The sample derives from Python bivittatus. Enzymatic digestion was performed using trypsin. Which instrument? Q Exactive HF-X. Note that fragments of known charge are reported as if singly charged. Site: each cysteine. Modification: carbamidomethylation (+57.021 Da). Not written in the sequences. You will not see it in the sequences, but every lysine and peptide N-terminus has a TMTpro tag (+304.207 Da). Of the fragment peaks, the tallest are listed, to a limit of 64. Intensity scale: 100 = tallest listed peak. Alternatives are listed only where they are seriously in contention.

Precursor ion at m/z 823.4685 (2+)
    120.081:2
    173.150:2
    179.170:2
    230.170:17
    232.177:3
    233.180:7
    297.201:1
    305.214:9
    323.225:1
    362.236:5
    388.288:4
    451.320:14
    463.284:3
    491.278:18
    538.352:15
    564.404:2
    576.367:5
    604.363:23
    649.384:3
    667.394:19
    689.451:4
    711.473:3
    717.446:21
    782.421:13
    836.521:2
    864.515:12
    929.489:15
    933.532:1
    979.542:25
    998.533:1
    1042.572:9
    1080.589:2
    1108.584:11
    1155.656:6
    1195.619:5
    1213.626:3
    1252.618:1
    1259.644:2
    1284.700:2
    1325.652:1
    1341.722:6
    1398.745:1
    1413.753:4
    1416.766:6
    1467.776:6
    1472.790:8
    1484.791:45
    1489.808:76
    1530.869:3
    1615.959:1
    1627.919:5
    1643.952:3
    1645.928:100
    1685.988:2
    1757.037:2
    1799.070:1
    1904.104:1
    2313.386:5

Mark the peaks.
Imm-F = 120.081, tag ion = 305.214, b1 = 362.236, y1 = 451.320, a2 = 463.284, b2 = 491.278, y2 = 538.352, a3 = 576.367, b3 = 604.363, y3-H2O = 649.384, y3 = 667.394, a4 = 689.451, b4 = 717.446, y4 = 782.421, a5 = 836.521, b5 = 864.515, y5 = 929.489, b6 = 979.542, y6 = 1042.572, a7 = 1080.589, b7 = 1108.584, y7 = 1155.656, b8 = 1195.619, y8 = 1284.700, parent = 1645.928

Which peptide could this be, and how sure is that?
GELLFDESK
Confidence in the match: confident, 99%

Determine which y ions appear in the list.
y1, y2, y3, y4, y5, y6, y7 and y8.

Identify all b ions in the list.
b1, b2, b3, b4, b5, b6, b7 and b8.

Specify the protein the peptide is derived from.
GDP-L-fucose synthase (TSTA3, A0A9F2RDT7), residues 298 to 306.